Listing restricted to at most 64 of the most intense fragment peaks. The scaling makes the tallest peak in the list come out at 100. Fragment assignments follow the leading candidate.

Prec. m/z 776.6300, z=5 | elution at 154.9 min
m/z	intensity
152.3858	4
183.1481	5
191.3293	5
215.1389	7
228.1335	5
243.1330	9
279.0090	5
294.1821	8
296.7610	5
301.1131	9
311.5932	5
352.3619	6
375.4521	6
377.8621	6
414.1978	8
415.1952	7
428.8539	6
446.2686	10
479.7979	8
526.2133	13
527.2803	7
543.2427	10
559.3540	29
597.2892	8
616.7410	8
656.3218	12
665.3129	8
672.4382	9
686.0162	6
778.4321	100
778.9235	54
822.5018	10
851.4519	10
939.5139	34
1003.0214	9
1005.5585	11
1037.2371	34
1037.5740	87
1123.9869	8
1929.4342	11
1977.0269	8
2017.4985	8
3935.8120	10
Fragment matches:
215.1389	a2
243.1330	b2
294.1821	internal-PPV
301.1131	internal-DAN
414.1978	internal-DANL
446.2686	y4
526.2133	b5-NH3
543.2427	b5
559.3540	y5
656.3218	b6
672.4382	y6
822.5018	y15 2+
939.5139	y25 3+
1037.2371	y28 3+
1037.5740	y28 3+ 13C
Possible peptides:
1. IEDANLIPPVPDDKFQDLVDAVRAEKGFLLLASLR as its M+1 isotope - probable, 90%
Mods: none | Monoisotopic mass: 3877.0989 Da | Explained intensity: 46% | Backbone bonds with an ion: 9 of 34 | Protein: Thrombospondin-1 (THBS1, P07996) | Position in protein: 61-95 | Observed mass: 3878.114 Da (M+1 peak) | Stretches of unproven order: I1-E2, D3-N5, P8-V10, P11-D20, A21-L29, A32-R35

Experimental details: Sample from Homo sapiens. The study asks how vaccine adjuvants change the proteins secreted by human monocytes, and whether this response differs between donor groups. Monocytes were incubated with vehicle, Alum, MPLA (a TLR4 agonist) or R848 (a TLR7/8 agonist). The culture supernatants were then profiled by label-free LC-MS proteomics. Digested with trypsin. Spectra were acquired by HCD fragmentation.